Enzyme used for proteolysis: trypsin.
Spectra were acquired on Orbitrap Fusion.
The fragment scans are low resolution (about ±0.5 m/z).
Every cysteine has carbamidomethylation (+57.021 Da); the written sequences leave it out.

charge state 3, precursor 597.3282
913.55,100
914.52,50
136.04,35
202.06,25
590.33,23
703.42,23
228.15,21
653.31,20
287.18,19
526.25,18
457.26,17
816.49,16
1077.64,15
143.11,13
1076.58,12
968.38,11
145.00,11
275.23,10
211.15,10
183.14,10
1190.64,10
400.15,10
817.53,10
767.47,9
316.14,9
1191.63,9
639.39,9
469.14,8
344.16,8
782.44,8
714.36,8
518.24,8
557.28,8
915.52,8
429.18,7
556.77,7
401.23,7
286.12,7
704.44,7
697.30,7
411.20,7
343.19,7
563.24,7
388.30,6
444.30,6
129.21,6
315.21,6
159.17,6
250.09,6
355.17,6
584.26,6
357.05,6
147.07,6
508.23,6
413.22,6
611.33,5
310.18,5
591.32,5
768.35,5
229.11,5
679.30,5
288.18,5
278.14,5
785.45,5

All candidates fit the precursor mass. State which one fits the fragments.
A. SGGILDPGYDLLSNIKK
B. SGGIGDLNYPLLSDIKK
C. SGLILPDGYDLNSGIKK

Answer: B
Matches among the b and y ions: 7 for A, 14 for B and 4 for C.

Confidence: secure, 99%
Peak annotations:
136.04 → Y immonium
145.00 → b2
147.07 → y1
202.06 → b3
275.23 → y2
287.18 → a4
315.21 → b4
344.16 → a5
388.30 → y3
457.26 → y8^2+
469.14 → b6-H2O
590.33 → y5
591.32 → y5 M+1
697.30 → b8-NH3
703.42 → y6
704.44 → y6 M+1
714.36 → b8
816.49 → y7
817.53 → y7 M+1
913.55 → y8
914.52 → y8 M+1
1076.58 → y9
1190.64 → y10
1191.63 → y10 M+1